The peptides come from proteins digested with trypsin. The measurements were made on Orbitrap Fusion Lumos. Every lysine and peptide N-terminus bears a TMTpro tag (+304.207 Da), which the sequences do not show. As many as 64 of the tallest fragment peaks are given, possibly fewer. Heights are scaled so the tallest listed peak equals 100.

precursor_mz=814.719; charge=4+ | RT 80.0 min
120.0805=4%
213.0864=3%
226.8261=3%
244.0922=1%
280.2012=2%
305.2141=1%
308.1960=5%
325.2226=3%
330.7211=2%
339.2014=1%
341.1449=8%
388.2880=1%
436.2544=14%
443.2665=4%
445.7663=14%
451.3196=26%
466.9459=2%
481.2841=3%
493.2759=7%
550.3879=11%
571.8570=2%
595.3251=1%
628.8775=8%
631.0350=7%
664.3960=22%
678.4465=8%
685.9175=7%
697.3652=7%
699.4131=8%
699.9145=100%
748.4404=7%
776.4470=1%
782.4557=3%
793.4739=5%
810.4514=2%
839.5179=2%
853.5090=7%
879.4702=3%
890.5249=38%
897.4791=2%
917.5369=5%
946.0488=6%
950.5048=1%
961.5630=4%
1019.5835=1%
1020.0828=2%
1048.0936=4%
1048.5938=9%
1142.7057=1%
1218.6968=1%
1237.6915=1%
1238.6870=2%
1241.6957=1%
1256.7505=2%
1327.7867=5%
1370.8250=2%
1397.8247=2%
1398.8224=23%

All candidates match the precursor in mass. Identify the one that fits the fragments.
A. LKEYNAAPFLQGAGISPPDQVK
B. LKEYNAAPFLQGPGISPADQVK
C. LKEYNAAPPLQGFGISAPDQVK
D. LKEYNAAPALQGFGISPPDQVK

C

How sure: firm, 99%
Identified fragments: {"699.9145": "b7++", "890.5249": "y5", "451.3196": "y1", "1398.8224": "b7", "664.3960": "b6++", "436.2544": "int. PPLQ", "445.7663": "y5++", "550.3879": "y2", "1048.5938": "y7", "628.8775": "b5++", "341.1449": "int. PDQ", "678.4465": "y3", "493.2759": "int. PPLQG", "748.4404": "b8++", "853.5090": "b10++", "946.0488": "b12++", "793.4739": "y4", "917.5369": "b11++", "308.1960": "int. PPL", "1327.7867": "b6", "120.0805": "F immonium", "1048.0936": "b14++", "961.5630": "y6", "481.2841": "y6++", "213.0864": "int. PD", "1020.0828": "b13++ M+1", "1256.7505": "b5", "571.8570": "b4++", "1370.8250": "a7", "339.2014": "int. PLQ", "1019.5835": "b13++", "776.4470": "y4-NH3", "1218.6968": "y9", "305.2141": "cleaved tag", "1142.7057": "b4", "244.0922": "int. DQ"}